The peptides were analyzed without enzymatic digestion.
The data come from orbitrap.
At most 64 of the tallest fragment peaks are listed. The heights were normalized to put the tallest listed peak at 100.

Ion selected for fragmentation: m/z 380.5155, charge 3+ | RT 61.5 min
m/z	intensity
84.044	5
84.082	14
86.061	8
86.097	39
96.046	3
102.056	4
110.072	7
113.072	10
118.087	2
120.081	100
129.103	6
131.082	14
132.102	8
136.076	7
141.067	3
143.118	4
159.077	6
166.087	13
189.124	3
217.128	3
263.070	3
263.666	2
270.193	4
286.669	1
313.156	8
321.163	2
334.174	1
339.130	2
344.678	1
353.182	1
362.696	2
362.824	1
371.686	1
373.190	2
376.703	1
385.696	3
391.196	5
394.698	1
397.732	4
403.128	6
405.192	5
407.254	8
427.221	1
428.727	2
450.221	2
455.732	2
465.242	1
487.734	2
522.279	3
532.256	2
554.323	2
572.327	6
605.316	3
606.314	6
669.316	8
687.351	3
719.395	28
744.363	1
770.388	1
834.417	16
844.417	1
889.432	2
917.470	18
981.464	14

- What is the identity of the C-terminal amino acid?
  Phenylalanine, i.e. F.

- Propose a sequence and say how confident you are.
  GTM(ox)DIRHFF, probability 0.99

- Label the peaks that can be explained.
  immonium L/I 86.097
immonium H 110.072
immonium F 120.081
a2 131.082
b2-H2O 141.067
b2 159.077
y1 166.087
M(ox)D internal 263.070
IR internal 270.193
y2 313.156
b4-H2O 403.128
b7-H2O 2+ 405.192
IRH internal 407.254
y3 450.221
b8 2+ 487.734
DIRH internal 522.279
M(ox)DIR internal 532.256
IRHF internal 554.323
y4 606.314
y5 719.395
y6 834.417
y7-CH4SO 917.470
y7 981.464

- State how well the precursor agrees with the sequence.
  m/z calculated: 380.5149. Resulting error: +1.5 ppm.

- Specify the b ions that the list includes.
  b2 and b8.